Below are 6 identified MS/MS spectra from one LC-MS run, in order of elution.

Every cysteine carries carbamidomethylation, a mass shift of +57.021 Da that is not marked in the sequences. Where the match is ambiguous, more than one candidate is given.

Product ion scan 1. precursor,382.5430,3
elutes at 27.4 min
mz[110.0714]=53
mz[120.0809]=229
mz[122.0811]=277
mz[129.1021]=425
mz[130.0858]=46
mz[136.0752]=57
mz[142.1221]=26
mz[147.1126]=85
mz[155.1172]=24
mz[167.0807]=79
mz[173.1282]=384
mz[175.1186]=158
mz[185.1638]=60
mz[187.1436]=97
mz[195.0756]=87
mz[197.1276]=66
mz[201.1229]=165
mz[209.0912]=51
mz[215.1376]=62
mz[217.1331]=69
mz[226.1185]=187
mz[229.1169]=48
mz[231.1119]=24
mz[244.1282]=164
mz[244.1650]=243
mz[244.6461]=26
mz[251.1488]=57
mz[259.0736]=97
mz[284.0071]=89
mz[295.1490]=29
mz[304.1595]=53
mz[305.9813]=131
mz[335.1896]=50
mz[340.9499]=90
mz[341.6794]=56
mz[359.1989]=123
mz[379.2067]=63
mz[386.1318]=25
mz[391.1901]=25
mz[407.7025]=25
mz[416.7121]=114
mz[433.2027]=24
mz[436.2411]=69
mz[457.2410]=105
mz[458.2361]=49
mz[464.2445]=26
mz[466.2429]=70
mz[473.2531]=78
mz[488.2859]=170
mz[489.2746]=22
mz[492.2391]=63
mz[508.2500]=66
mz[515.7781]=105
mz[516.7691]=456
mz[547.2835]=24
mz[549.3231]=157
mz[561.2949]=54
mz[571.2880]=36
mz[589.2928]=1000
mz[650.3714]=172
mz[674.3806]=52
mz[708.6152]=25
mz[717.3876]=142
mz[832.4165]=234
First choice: LSIN(+0.98)KPTSER
Est. probability: 0.99
Mods: deamidation on N4
Error: -1.4 ppm
Explained intensity: 46%
Neutral mass: 1144.607 Da
Assignments: a2 173.1282; y1 175.1186; b2 201.1229; int(IN(+0.98)) 229.1169; int(N(+0.98)K) 244.1282; y5++ 295.1490; y2 304.1595; y6++ 359.1989; y3 391.1901; y7-H2O++ 407.7025; y7++ 416.7121; y8-H2O++ 464.2445; y8++ 473.2531; y4 492.2391; y9-NH3++ 508.2500; y9++ 516.7691; y5-H2O 571.2880; y5 589.2928; y6 717.3876; y7 832.4165

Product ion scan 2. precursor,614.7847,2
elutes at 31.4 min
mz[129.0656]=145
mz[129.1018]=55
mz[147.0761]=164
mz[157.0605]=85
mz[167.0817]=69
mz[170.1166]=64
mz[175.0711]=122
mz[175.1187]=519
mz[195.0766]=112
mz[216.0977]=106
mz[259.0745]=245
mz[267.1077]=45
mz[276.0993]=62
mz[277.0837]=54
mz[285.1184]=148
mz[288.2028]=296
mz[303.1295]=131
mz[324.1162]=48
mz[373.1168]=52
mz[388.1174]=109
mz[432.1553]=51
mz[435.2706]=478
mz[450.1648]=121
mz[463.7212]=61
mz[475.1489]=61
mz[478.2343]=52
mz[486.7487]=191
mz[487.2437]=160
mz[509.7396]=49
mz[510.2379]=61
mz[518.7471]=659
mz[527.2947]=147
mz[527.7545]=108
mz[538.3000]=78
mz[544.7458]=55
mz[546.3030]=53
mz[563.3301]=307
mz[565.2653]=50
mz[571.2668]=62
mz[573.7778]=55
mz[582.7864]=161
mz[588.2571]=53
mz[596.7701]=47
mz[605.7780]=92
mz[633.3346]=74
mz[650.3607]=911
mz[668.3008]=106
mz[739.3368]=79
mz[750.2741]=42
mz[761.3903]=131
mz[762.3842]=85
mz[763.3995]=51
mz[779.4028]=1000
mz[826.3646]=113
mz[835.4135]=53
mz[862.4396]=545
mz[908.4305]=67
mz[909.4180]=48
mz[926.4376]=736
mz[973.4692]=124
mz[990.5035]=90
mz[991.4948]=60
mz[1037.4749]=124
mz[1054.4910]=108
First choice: SSQM(+15.99)ESQFLR
Est. probability: 0.99
Mods: oxidation on M4
Error: -0.4 ppm
Explained intensity: 77%
Neutral mass: 1227.555 Da
Assignments: a2 147.0761; b2-H2O 157.0605; b2 175.0711; y1 175.1187; int(SQ) 216.0977; int(M(+15.99)E-H2O) 259.0745; int(QM(+15.99)) 276.0993; int(M(+15.99)E) 277.0837; b3-H2O 285.1184; y2 288.2028; b3 303.1295; b4-H2O 432.1553; y3 435.2706; b4 450.1648; y7++ 463.7212; y8-H2O++ 518.7471; y8++ 527.7545; y4-NH3 546.3030; y4 563.3301; y9++ 571.2668; precursor-CH4SO++ 582.7864; precursor-H2O++ 605.7780; y5-NH3 633.3346; y5 650.3607; y6-H2O 761.3903; y6-NH3 762.3842; y6 779.4028; y7-CH4SO 862.4396; y7-H2O 908.4305; y7-NH3 909.4180; y7 926.4376; y8-CH4SO 990.5035; y8-NH3 1037.4749; y8 1054.4910

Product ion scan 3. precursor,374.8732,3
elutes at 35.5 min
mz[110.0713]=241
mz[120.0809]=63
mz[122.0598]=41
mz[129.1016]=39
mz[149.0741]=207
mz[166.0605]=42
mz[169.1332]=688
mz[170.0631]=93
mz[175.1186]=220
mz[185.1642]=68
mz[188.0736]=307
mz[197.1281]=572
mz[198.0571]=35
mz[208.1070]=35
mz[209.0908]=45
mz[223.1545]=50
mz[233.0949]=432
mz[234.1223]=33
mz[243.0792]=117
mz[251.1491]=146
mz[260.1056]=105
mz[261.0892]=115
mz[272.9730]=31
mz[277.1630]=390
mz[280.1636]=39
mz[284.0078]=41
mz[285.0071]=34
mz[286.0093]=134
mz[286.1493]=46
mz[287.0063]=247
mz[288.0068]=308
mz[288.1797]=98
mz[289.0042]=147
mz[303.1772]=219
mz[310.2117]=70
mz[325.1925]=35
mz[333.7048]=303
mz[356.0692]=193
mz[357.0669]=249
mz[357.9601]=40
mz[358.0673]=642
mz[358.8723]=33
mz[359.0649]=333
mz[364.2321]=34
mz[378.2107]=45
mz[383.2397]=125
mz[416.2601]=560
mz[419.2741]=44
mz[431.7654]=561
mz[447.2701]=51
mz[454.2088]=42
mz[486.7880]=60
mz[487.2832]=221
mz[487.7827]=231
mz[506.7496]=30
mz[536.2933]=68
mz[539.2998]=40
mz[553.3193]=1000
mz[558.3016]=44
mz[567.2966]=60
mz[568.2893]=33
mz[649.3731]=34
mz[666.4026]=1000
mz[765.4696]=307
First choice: MQ(+0.98)PVIHLQR
Est. probability: 0.95
Mods: deamidation on Q2
Error: -3.4 ppm
Explained intensity: 63%
Neutral mass: 1121.598 Da
Assignments: imm H 110.0713; int(PV-CO) 169.1332; y1 175.1186; int(PV) 197.1281; int(IH-CO) 223.1545; a2 233.0949; b2-H2O 243.0792; int(IH) 251.1491; b2 261.0892; y4++ 277.1630; y2-NH3 286.1493; y7+++ 288.1797; y2 303.1772; int(PVI) 310.2117; y5-NH3++ 325.1925; y5++ 333.7048; int(IHL) 364.2321; y6++ 383.2397; y3 416.2601; y7++ 431.7654; int(PVIH) 447.2701; y4-NH3 536.2933; y4 553.3193; y5-NH3 649.3731; y5 666.4026; y6 765.4696

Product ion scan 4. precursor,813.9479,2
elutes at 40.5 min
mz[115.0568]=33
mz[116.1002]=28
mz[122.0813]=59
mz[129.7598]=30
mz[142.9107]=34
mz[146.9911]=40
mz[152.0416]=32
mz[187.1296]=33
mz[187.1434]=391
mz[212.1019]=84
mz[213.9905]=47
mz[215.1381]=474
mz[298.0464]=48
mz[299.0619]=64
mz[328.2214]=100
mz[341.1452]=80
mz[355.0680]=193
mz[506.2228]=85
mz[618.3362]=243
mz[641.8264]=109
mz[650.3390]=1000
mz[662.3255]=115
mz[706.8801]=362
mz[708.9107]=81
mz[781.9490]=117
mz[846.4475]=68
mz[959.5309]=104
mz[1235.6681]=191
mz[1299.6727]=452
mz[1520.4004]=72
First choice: TLLPNEIAIRPM(+15.99)DK
Est. probability: 0.90
Mods: oxidation on M12
Error: +0.1 ppm
Explained intensity: 83%
Neutral mass: 1625.881 Da
Assignments: a2 187.1434; int(PN) 212.1019; b2 215.1381; b3 328.2214; int(PNE) 341.1452; y4 506.2228; y11-CH4SO++ 618.3362; y11-NH3++ 641.8264; y11++ 650.3390; y5 662.3255; y12++ 706.8801; precursor-CH4SO++ 781.9490; y7 846.4475; y8 959.5309; y11-CH4SO 1235.6681; y11 1299.6727

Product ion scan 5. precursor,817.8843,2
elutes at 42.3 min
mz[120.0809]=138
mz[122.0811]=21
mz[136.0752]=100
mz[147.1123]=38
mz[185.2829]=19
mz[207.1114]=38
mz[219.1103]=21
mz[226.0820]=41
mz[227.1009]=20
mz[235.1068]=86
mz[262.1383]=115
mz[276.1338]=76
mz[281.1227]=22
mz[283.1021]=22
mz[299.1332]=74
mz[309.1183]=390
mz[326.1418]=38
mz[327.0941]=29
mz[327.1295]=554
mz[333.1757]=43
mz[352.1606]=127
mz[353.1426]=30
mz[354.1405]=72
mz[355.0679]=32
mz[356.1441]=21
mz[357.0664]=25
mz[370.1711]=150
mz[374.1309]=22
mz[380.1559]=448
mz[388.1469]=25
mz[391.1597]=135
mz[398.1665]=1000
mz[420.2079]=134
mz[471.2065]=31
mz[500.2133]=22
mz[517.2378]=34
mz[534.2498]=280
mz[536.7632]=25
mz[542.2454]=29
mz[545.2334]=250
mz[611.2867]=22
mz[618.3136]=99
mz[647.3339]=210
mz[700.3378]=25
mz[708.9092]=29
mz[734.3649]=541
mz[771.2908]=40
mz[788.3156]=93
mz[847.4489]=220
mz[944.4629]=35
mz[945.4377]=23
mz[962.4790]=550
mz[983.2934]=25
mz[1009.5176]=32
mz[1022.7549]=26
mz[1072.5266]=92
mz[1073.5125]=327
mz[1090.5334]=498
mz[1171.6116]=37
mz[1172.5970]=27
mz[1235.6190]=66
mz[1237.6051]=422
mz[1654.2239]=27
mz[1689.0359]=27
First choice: (-17.03)-QNTAFQDLSINSADK
Est. probability: 0.99
Mods: cyclisation to pyroglutamate on the N-terminus
Error: -2.6 ppm
Explained intensity: 85%
Neutral mass: 1633.754 Da
Assignments: imm F 120.0809; y1 147.1123; int(AF) 219.1103; b2 226.0820; y2 262.1383; int(FQ) 276.1338; a3 299.1332; b3-H2O 309.1183; b3 327.1295; y3 333.1757; a4 370.1711; b4-H2O 380.1559; int(NSAD) 388.1469; int(FQD) 391.1597; b4 398.1665; y4 420.2079; a5 517.2378; y5 534.2498; y10-H2O++ 536.7632; b5 545.2334; y6 647.3339; y7 734.3649; b7-NH3 771.2908; b7 788.3156; y8 847.4489; y9-H2O 944.4629; y9 962.4790; y10-H2O 1072.5266; y10-NH3 1073.5125; y10 1090.5334; y11 1237.6051

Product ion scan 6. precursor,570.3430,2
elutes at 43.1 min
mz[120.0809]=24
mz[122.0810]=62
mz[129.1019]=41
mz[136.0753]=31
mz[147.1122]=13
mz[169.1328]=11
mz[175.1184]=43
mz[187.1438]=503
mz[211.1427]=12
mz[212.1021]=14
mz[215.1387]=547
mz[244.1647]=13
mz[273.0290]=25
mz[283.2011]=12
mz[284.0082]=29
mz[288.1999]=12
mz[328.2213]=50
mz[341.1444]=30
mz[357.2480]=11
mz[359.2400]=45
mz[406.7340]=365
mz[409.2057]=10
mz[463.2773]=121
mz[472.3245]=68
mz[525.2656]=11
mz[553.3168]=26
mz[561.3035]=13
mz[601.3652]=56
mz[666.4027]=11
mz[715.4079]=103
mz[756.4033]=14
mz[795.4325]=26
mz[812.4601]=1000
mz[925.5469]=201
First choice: TLLPNEIAIR
Est. probability: 0.99
Mods: none
Error: +0.4 ppm
Explained intensity: 90%
Neutral mass: 1138.671 Da
Assignments: y1 175.1184; a2 187.1438; int(LP) 211.1427; int(PN) 212.1021; b2 215.1387; y2 288.1999; b3 328.2213; int(PNE) 341.1444; y3 359.2400; y7++ 406.7340; y8++ 463.2773; y4 472.3245; int(PNEIA) 525.2656; y5 601.3652; y6 715.4079; y7-NH3 795.4325; y7 812.4601; y8 925.5469

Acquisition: organism=Homo sapiens. Digestion: trypsin. Fragmentation by HCD.